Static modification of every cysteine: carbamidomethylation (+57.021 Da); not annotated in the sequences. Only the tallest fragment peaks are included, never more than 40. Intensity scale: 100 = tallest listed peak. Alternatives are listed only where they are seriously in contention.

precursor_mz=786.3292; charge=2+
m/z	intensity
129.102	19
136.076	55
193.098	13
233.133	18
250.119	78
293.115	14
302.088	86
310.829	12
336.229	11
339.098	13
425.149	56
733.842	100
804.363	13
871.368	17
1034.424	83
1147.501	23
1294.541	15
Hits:
#1 NYM[+15.9949]IYNYCTDAK: high
Modifications: oxidation on M3 | Calculated mass: 1570.6432 Da | Error: +0.4 ppm | Explained intensity: 55% | Bond coverage: 4 of 11 | Measured neutral mass: 1570.644 Da | Order not fixed by the main ion series: N1-Y2, N6-K12
Fragment ions:
1034.424,y(8)+
250.119,a(2)+
425.149,b(3)+
136.076,immonium Y
1147.501,y(9)+
129.102,y(1)-H2O+
871.368,y(7)+
1294.541,y(10)+

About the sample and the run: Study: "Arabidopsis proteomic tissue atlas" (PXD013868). Biological source: Arabidopsis thaliana. Recorded for this sample: strain: Columbia-0; genotype: wild type. Digestion: trypsin. Note that the data were acquired on Q Exactive HF with HCD fragmentation.